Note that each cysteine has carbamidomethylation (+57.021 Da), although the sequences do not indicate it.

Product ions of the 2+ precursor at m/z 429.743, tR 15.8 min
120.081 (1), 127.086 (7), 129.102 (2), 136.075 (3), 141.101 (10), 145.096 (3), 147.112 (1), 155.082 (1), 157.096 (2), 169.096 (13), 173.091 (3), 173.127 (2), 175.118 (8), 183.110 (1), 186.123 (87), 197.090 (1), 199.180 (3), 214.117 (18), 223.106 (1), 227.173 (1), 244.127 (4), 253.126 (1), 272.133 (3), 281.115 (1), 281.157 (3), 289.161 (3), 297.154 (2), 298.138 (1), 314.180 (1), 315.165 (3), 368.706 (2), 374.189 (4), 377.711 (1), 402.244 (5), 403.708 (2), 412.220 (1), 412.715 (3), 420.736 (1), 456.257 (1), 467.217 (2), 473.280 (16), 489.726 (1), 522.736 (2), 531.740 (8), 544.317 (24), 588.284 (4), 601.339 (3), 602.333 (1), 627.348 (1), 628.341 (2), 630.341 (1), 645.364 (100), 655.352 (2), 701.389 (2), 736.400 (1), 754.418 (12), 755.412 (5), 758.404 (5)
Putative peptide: NVTAAINR
Probability correct: 99%
Other possibilities: n/a
PTMs: none
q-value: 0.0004
Protein: BEN domain-containing protein (CELE_F12F6.1, G5EE62)
Position in protein: 832-839
Measured neutral mass: 857.471 Da
Stretches of unproven order: N1-V2
Explained peaks:
int. TA-CO	145.096
int. TA-H2O	155.082
int. TA	173.091
y1	175.118
a2	186.123
b2-NH3	197.090
b2	214.117
int. TAA	244.127
y2-NH3	272.133
y2	289.161
b3-H2O	297.154
b3-NH3	298.138
y6-H2O 2+	314.180
b3	315.165
y3	402.244
precursor-H2O 2+	420.736
y4-NH3	456.257
y4	473.280
y5	544.317
y6-H2O	627.348
y6-NH3	628.341
y6	645.364

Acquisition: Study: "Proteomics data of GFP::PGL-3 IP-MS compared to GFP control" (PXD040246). The sample comes from Caenorhabditis elegans. Recorded for this sample: material: embryos; treatment: heat stress (26 °C); extract: GFP-Trap immunoprecipitation. The protein sample was treated with trypsin for digestion. MS/MS on Orbitrap Exploris 480, fragmentation by HCD.